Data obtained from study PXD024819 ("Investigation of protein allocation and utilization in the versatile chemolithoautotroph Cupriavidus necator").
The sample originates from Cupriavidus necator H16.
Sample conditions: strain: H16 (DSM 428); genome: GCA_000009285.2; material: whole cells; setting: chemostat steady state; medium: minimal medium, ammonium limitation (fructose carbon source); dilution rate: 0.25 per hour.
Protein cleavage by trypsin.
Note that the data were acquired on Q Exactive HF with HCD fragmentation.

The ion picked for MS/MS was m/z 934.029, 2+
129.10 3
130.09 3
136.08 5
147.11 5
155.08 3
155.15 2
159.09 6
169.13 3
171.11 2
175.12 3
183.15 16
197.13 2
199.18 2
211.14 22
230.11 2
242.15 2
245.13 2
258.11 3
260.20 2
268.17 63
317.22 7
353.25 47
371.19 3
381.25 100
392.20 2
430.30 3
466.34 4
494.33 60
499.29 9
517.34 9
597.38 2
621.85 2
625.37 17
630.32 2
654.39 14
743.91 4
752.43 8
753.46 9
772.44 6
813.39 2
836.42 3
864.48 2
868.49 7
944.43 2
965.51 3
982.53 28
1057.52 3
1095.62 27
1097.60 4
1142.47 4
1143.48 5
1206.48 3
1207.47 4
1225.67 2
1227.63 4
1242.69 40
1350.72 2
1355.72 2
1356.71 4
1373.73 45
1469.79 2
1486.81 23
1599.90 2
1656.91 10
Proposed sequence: [Delta:H(2)C(2)]-IAGLLMFINDVHSLGLK, probable, 90%
Matched intensity: 87%; Bonds covered: 16 of 16; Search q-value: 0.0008; Species: Cupriavidus necator; Observed mass: 1866.043 Da; Residues the ladder does not order: none
Explained peaks:
129.10 → y1-H2O
130.09 → y1-NH3
147.11 → y1
171.11 → int(GL)
183.15 → a2
211.14 → b2
242.15 → int(AGL)
245.13 → int(LM)
260.20 → y2
268.17 → b3
317.22 → y3
353.25 → a4
381.25 → b4
392.20 → int(LMF)
430.30 → y4
466.34 → a5
494.33 → b5
517.34 → y5
597.38 → a6
621.85 → y11++
625.37 → b6
654.39 → y6
743.91 → y13++
753.46 → y7
772.44 → b7
864.48 → y16++
868.49 → y8
965.51 → y9-NH3
982.53 → y9
1095.62 → y10
1225.67 → y11-NH3
1242.69 → y11
1350.72 → b12
1355.72 → y12-H2O
1356.71 → y12-NH3
1373.73 → y12
1469.79 → y13-NH3
1486.81 → y13
1599.90 → y14
1656.91 → y15